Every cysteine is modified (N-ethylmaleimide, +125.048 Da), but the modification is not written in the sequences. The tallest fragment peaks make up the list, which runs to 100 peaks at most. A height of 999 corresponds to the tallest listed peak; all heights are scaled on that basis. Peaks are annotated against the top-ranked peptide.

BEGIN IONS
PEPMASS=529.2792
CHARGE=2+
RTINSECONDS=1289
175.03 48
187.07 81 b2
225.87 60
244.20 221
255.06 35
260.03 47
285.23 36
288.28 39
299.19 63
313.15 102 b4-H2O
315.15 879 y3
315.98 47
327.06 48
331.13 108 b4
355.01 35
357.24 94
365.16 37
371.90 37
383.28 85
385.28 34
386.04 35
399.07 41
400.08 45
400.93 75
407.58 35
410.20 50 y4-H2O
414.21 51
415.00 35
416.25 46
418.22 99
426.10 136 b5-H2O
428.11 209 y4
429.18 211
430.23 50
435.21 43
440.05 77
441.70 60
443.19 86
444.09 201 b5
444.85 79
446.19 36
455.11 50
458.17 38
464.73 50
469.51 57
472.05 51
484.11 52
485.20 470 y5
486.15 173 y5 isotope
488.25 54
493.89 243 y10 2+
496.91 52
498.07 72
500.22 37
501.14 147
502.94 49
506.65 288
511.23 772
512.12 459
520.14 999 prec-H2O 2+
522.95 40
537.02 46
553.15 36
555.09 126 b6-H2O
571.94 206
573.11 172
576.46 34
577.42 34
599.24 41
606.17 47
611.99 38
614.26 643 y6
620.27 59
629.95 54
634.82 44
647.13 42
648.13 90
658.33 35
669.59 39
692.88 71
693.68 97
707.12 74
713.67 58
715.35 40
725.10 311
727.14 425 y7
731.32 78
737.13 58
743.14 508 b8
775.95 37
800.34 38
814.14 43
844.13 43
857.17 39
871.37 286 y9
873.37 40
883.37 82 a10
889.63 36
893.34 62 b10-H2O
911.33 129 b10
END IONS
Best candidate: ADGSLEGLPAK
Posterior probability: 99%
Close rivals: none close
Mods: none; Formula: C45H76N12O17; Theoretical neutral mass: 1056.5451 Da; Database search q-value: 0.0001; Measured neutral mass: 1056.544 Da; Order not fixed by the main ion series: G3-S4, P9-A10

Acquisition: Proteolytic enzyme: trypsin. Recorded with CID fragmentation (instrument: Orbitrap Fusion Lumos). Fragment tolerance: 0.5 m/z.